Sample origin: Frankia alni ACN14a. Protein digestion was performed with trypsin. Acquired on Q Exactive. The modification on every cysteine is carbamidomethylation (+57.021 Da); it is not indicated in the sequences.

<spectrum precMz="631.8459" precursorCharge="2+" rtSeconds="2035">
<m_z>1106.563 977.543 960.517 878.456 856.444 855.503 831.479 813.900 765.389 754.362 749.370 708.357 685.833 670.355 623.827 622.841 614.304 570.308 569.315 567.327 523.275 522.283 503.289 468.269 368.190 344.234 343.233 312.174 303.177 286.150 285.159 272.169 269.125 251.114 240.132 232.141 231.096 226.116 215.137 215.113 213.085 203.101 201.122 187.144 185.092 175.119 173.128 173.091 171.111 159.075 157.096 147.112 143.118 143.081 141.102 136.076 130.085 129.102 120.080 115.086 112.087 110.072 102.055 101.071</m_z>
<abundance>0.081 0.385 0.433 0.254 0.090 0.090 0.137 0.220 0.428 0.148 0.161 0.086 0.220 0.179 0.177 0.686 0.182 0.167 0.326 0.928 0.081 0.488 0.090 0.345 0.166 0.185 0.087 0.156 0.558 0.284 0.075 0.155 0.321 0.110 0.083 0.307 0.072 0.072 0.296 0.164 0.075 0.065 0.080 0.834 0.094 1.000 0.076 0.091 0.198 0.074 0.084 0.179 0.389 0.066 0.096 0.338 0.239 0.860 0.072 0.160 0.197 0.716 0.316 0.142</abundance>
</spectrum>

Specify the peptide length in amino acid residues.
Number of residues: 11.

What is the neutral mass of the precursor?
1261.677 Da = 2 × (m/z − 1.00728).

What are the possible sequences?
ERVLGYIEAGR, firm

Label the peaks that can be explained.
a1+ at 102.055, imm. R-NH3 at 112.087, imm. Y at 136.076, int LG-CO at 143.118, int LG at 171.111, y1+ at 175.119, y2-NH3+ at 215.113, y2+ at 232.141, b2-NH3+ at 269.125, b2+ at 286.150, y3+ at 303.177, b3-NH3+ at 368.190, y10++ at 567.327, p-H2O++ at 622.841, y7+ at 765.389, b7+ at 831.479, b8+ at 960.517, y9+ at 977.543